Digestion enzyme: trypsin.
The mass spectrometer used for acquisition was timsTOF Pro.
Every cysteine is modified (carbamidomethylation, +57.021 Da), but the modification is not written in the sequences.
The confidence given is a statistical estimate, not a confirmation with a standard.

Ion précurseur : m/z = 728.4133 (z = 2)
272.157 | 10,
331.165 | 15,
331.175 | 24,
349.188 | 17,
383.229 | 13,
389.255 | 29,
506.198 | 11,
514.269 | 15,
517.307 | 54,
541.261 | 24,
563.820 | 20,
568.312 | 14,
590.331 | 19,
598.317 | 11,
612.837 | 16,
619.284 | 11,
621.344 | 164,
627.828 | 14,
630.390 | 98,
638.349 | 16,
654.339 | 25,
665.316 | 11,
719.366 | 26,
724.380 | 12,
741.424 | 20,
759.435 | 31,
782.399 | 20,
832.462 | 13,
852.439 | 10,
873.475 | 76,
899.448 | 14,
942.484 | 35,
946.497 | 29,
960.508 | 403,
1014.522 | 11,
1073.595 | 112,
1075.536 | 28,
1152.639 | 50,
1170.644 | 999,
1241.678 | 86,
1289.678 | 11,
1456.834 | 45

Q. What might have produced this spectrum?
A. TLAPISNELQTIR
Confidence: 99%
Other possibilities: n/a

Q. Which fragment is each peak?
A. 1170.644 y10 | 960.508 y8 | 621.344 y11^2 | 1073.595 y9 | 630.390 y5 | 1241.678 y11 | 873.475 y7 | 517.307 y4 | 1152.639 y10-H2O | 759.435 y6 | 389.255 y3 | 541.261 internal PISNE | 741.424 y6-H2O | 612.837 y11-NH3^2 | 383.229 b4

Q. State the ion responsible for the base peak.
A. The peak at m/z 1170.644 is assigned to y10, which represents the last 10 residues (PISNELQTIR), charge 1+.